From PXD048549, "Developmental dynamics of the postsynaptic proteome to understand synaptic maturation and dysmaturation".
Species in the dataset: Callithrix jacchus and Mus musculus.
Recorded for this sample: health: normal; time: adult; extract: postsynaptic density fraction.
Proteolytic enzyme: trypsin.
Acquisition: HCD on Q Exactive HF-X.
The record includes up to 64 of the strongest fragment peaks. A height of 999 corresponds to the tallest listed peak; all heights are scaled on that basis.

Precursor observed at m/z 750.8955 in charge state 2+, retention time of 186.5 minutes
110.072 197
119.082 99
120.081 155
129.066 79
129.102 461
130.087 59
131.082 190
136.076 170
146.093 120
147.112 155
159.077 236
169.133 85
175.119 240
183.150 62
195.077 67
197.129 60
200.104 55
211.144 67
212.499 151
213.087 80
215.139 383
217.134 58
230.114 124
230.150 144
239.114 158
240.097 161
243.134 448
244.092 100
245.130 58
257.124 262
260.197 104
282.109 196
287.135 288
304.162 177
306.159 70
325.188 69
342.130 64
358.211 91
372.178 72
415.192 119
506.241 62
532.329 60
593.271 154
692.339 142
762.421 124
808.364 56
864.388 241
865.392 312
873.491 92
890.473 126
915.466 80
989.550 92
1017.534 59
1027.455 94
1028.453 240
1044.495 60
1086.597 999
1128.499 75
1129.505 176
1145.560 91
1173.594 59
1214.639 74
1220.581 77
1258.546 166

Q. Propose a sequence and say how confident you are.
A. SAQQPVQTELLMR - 99%

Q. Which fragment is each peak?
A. 1086.597: y9; 287.135: b3; 175.119: y1; 159.077: b2; 131.082: a2; 890.473: y7; 762.421: y6; 415.192: b4; 989.550: y8; 1214.639: y10; 306.159: y2; 325.188: int. QPV; 532.329: y4

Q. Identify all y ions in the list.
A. y1, y2, y4, y6, y7, y8, y9 and y10.

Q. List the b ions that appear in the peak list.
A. b2, b3 and b4.

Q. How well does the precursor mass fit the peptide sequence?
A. Referenced to the computed m/z of 750.8956, the error is -0.1 ppm.

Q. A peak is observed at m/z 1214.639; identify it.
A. For m/z 1214.639, the assignment is y10: the last 10 residues (QPVQTELLMR), charge 1+.